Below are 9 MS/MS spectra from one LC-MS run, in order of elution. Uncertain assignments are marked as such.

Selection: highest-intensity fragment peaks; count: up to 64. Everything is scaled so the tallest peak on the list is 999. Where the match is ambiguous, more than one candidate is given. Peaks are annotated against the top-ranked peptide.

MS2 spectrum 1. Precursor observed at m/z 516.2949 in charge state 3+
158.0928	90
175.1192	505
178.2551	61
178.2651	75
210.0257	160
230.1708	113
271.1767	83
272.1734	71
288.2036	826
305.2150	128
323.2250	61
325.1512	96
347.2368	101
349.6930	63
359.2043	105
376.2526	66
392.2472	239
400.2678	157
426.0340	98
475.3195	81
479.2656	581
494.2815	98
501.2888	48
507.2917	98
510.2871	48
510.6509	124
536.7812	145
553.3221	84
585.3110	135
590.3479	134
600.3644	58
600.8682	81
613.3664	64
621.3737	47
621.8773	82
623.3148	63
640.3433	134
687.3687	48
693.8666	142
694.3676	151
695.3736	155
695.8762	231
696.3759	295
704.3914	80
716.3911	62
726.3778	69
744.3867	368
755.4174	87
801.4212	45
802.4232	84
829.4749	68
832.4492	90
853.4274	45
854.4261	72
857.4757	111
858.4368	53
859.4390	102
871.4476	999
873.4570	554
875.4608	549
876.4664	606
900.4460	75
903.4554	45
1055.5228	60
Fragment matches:
175.1192: y1 +R
359.2043: y3 +PS
479.2656: y9 2+
536.7812: y10 2+ +N(+0.98)
376.2526: b1 +(+304.21)-A
475.3195: b2 +V
590.3479: b3 +N(+0.98)
704.3914: b4 +N
832.4492: b6 +AG
158.0928: y1-NH3
585.3110: y5-NH3
755.4174: y7-NH3
1055.5228: y10-NH3
687.3687: b4-NH3
510.2871: prec-H2O 3+
305.2150: cleaved tag
Peptide candidates:
* (+304.21)-AVN(+0.98)NAGISRPSR (very high)

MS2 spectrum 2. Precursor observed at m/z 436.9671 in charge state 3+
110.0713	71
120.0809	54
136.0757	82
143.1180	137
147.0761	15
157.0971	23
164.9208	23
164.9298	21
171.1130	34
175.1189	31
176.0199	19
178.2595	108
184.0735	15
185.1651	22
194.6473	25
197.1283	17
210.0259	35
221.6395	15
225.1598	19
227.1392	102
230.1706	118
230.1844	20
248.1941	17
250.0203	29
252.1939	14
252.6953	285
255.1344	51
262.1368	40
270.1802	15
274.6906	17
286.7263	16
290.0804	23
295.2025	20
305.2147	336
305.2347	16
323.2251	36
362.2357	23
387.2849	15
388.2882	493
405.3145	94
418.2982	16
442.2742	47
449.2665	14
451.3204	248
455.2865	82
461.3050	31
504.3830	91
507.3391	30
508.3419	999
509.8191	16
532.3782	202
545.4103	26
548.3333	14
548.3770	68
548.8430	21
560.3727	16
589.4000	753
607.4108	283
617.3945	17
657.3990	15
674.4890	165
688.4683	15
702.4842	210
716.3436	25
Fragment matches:
451.3204: y1 +K(+304.21)
508.3419: y2 +G
607.4108: y3 +V
532.3782: b2 +K(+304.21)V
589.4000: b3 +G
295.2025: b3 2+
702.4842: b4 +I
405.3145: a1
504.3830: a2
674.4890: a4
143.1180: internal GI-CO
157.0971: internal VG
171.1130: internal GI
270.1802: internal VGI
305.2147: cleaved tag
Peptide candidates:
* K(+304.21)VGIVGK(+304.21) (moderate)

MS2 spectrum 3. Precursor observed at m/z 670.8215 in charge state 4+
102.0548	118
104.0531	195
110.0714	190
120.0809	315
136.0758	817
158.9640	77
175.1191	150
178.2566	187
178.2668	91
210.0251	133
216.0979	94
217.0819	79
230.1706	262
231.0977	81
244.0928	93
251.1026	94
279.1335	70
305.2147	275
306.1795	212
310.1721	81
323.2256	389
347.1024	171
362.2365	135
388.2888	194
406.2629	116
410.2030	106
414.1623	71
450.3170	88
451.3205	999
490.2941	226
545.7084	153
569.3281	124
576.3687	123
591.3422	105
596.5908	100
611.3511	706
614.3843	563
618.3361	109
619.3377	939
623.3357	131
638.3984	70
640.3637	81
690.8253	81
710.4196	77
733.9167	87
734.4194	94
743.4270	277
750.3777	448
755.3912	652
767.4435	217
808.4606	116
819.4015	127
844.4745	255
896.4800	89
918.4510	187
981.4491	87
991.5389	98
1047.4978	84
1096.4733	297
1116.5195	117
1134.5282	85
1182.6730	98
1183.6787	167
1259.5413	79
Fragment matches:
451.3205: y1 +K(+304.21)
611.3511: y2 +C(+57.02)
306.1795: y2 2+
710.4196: y3 +V
767.4435: y4 +G
896.4800: y5 +E
406.2629: b1 +(+304.21)-T
569.3281: b2 +Y
640.3637: b3 +A
755.3912: b4 +D
918.4510: b5 +Y
1047.4978: b6 +E
1134.5282: b7 +S
1116.5195: b7-H2O
102.0548: immonium E
104.0531: immonium M
136.0758: immonium Y
305.2147: cleaved tag
Peptide candidates:
* (+304.21)-TYADYESVNEC(+57.02)M(+15.99)EGVC(+57.02)K(+304.21) at M+1 (high)
* (+304.21)-TYADYESVN(+0.98)EC(+57.02)M(+15.99)EGVC(+57.02)K(+304.21) (very low)
Deamidation and a 13C precursor both add about 1 Da.

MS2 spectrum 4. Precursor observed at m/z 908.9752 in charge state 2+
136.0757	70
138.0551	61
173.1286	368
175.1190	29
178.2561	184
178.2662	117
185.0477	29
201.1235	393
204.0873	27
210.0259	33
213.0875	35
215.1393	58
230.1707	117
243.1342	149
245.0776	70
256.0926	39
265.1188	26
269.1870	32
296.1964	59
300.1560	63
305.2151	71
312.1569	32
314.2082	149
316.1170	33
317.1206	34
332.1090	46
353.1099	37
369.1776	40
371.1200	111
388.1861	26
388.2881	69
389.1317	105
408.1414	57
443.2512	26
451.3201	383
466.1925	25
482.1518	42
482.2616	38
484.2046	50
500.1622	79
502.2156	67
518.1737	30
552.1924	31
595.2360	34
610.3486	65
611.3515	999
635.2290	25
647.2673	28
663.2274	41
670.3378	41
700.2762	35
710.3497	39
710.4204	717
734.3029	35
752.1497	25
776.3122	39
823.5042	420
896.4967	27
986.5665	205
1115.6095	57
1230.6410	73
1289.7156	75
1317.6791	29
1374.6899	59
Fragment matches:
451.3201: y1 +K(+304.21)
611.3515: y2 +C(+57.02)
710.4204: y3 +V
823.5042: y4 +L
986.5665: y5 +Y
1115.6095: y6 +E
1230.6410: y7 +D
1317.6791: y8 +S
1374.6899: y9 +G
201.1235: b2 +SI
314.2082: b3 +L
443.2512: b4 +E
296.1964: b3-H2O
482.2616: b5-H2O
173.1286: a2
215.1393: internal LE-CO
243.1342: internal LE
245.0776: internal DE
300.1560: internal LEG
332.1090: internal SDE
389.1317: internal EGSD
408.1414: internal DEY
136.0757: immonium Y
305.2151: cleaved tag
Peptide candidates:
* SILEGSDEYLVC(+57.02)K(+304.21) (very high)

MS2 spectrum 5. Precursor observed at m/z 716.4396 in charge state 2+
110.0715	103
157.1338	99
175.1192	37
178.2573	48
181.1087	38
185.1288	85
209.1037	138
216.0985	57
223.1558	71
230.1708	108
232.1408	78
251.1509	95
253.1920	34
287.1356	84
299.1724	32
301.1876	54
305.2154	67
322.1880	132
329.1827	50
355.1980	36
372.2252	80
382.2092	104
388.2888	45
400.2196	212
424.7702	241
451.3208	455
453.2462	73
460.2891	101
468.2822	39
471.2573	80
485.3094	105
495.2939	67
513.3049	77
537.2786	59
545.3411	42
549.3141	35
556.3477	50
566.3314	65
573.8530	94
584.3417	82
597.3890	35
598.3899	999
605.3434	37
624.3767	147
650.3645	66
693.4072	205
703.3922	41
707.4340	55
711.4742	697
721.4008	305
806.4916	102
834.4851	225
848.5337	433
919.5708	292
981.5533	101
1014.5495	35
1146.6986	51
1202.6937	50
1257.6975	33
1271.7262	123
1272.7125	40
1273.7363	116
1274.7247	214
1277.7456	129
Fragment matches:
451.3208: y1 +K(+304.21)
598.3899: y2 +F
711.4742: y3 +L
848.5337: y4 +H
919.5708: y5 +A
460.2891: y5 2+
545.3411: y7 2+ +GI
1146.6986: y8 +G
573.8530: y8 2+
624.3767: y9 2+ +T
185.1288: b2 +AL
400.2196: b5 +TGG
513.3049: b6 +I
584.3417: b7 +A
721.4008: b8 +H
834.4851: b9 +L
981.5533: b10 +F
382.2092: b5-H2O
495.2939: b6-H2O
566.3314: b7-H2O
703.3922: b8-H2O
157.1338: a2
372.2252: a5
485.3094: a6
556.3477: a7
693.4072: a8
806.4916: a9
707.4340: prec-H2O 2+
181.1087: internal AH-CO
209.1037: internal AH
216.0985: internal TGG
223.1558: internal HL-CO
251.1509: internal HL
299.1724: internal GGIA
322.1880: internal IAH
329.1827: internal LTGG
110.0715: immonium H
305.2154: cleaved tag
Peptide candidates:
* ALTGGIAHLFK(+304.21) (very high)

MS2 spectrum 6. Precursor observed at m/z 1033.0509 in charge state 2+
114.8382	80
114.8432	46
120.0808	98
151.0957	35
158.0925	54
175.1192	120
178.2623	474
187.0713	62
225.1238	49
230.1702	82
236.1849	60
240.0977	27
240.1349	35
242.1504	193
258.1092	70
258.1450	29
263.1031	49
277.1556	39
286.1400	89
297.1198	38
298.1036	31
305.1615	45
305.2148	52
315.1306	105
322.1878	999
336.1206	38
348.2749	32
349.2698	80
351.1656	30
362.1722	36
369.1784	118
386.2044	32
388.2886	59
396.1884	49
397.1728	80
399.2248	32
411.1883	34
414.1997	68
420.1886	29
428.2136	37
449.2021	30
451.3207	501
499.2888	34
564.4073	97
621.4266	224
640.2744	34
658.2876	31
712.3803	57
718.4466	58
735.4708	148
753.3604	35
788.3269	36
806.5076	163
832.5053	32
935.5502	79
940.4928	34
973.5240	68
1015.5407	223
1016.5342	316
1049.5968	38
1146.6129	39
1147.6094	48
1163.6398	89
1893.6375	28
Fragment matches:
451.3207: y1 +K(+304.21)
564.4073: y2 +I
621.4266: y3 +G
735.4708: y4 +N
806.5076: y5 +A
935.5502: y6 +E
1049.5968: y7 +N
1163.6398: y8 +N
242.1504: b2 +IQ
428.2136: b4 +EG
718.4466: y4-NH3
1146.6129: y8-NH3
225.1238: b2-NH3
411.1883: b4-NH3
286.1400: internal EGV
297.1198: internal QEG-H2O
315.1306: internal QEG
362.1722: internal VFD
414.1997: internal QEGV
120.0808: immonium F
305.2148: cleaved tag
1147.6094: y8-NH3 M+1
Peptide candidates:
* IQEGVFDINNEANGIK(+304.21) (very high)

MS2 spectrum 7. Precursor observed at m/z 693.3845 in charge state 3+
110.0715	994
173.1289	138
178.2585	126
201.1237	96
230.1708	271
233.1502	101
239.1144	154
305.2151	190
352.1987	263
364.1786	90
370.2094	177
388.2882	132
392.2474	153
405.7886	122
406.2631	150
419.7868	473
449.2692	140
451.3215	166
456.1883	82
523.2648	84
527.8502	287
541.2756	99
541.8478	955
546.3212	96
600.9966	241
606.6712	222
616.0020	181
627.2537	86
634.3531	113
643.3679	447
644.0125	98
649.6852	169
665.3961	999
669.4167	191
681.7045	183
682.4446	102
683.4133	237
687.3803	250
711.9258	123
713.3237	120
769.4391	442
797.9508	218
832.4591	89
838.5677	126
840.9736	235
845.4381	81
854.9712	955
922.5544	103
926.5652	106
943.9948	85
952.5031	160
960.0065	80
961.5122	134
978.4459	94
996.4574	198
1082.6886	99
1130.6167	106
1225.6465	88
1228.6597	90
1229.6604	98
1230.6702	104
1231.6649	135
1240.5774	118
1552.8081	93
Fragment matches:
233.1502: y2 +TL
370.2094: y3 +H
541.2756: y5 +GN
713.3237: y7 +GD
996.4574: y9 +PW
1240.5774: y11 +PF
406.2631: b1 +(+304.21)-T
838.5677: b2 +K(+304.21)
419.7868: b2 2+
1082.6886: b4 +PF
541.8478: b4 2+
683.4133: b6 2+ +PW
711.9258: b7 2+ +G
769.4391: b8 2+ +D
797.9508: b9 2+ +G
854.9712: b10 2+ +N
352.1987: y3-H2O
523.2648: y5-H2O
978.4459: y9-H2O
687.3803: prec-H2O 3+
239.1144: internal HT
456.1883: internal PWGD
627.2537: internal PWGDGN
110.0715: immonium H
305.2151: cleaved tag
Peptide candidates:
* (+304.21)-TK(+304.21)PFPWGDGNHTL (very high)

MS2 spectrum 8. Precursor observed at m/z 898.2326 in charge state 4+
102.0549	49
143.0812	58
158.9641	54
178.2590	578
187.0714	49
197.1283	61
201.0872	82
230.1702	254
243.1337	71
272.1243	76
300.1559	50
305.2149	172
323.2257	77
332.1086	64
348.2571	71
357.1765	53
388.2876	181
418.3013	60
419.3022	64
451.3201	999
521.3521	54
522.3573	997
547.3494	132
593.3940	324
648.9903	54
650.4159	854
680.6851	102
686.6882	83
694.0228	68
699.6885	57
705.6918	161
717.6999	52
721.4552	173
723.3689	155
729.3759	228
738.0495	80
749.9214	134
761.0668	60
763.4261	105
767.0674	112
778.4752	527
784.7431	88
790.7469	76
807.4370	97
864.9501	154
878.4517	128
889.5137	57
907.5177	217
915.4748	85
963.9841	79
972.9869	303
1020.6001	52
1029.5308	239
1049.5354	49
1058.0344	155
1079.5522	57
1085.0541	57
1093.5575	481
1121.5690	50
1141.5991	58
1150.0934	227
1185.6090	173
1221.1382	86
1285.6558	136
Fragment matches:
451.3201: y1 +K(+304.21)
522.3573: y2 +A
593.3940: y3 +A
650.4159: y4 +G
721.4552: y5 +A
778.4752: y6 +G
907.5177: y7 +E
1020.6001: y8 +I
547.3494: b2 +NK(+304.21)
763.4261: b4 +SE
878.4517: b5 +D
749.9214: b8 2+ +STK(+304.21)
807.4370: b9 2+ +D
864.9501: b10 2+ +D
915.4748: b11 2+ +T
972.9869: b12 2+ +D
648.9903: b12 3+
1029.5308: b13 2+ +L
686.6882: b13 3+
1058.0344: b14 2+ +G
705.6918: b14 3+
1093.5575: b15 2+ +A
729.3759: b15 3+
1150.0934: b16 2+ +L
767.0674: b16 3+
1185.6090: b17 2+ +A
790.7469: b17 3+
1221.1382: b18 2+ +A
1285.6558: b19 2+ +E
889.5137: y7-H2O
963.9841: b12-H2O 2+
1049.5354: b14-NH3 2+
1085.0541: b15-NH3 2+
143.0812: internal AA
187.0714: internal EG
201.0872: internal AE
243.1337: internal EI
272.1243: internal AAE
300.1559: internal IEG
332.1086: internal SED
357.1765: internal DLGA
102.0549: immonium E
305.2149: cleaved tag
Peptide candidates:
* NK(+304.21)SEDSTK(+304.21)DDTDLGALAAEIEGAGAAK(+304.21) (high)

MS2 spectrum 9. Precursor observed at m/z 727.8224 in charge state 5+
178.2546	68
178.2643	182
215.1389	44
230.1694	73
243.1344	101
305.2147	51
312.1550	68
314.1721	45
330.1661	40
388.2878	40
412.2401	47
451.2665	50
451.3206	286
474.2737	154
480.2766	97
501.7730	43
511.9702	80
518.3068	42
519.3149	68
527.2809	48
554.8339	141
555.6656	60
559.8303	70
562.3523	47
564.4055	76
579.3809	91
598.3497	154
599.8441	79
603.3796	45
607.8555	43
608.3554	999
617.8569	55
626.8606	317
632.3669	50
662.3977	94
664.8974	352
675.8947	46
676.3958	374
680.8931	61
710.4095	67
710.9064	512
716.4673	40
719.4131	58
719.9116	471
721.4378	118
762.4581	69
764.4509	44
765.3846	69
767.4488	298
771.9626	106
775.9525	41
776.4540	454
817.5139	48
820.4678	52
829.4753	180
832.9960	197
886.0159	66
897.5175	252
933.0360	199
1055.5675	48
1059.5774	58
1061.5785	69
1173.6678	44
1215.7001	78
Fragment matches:
451.3206: y1 +K(+304.21)
764.4509: y4 +PTD
559.8303: y7 2+ +PTR
1215.7001: y8 +P
608.3554: y8 2+
664.8974: y9 2+ +L
721.4378: y10 2+ +I
771.9626: y11 2+ +T
829.4753: y12 2+ +D
886.0159: y13 2+ +L
519.3149: b4 2+
554.8339: b5 2+ +A
598.3497: b6 2+ +S
626.8606: b7 2+ +G
676.3958: b8 2+ +V
719.9116: b9 2+ +S
776.4540: b10 2+ +L
832.9960: b11 2+ +L
897.5175: b12 2+ +E
933.0360: b13 2+ +A
599.8441: y8-NH3 2+
820.4678: y12-H2O 2+
617.8569: b7-H2O 2+
710.9064: b9-H2O 2+
767.4488: b10-H2O 2+
215.1389: internal TI
243.1344: internal LE
312.1550: internal LDT-H2O
314.1721: internal LEA
330.1661: internal LDT
305.2147: cleaved tag
Peptide candidates:
* (+304.21)-K(+304.21)EGNASGVSLLEALDTILPPTRPTDK(+304.21) (very high)

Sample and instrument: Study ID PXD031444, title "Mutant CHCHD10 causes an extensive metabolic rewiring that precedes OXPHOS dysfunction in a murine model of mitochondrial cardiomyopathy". Organism: Mus musculus. The sample: material: heart. The proteins had been digested by trypsin. The measurements used Orbitrap Fusion Lumos as the mass spectrometer and HCD for fragmentation.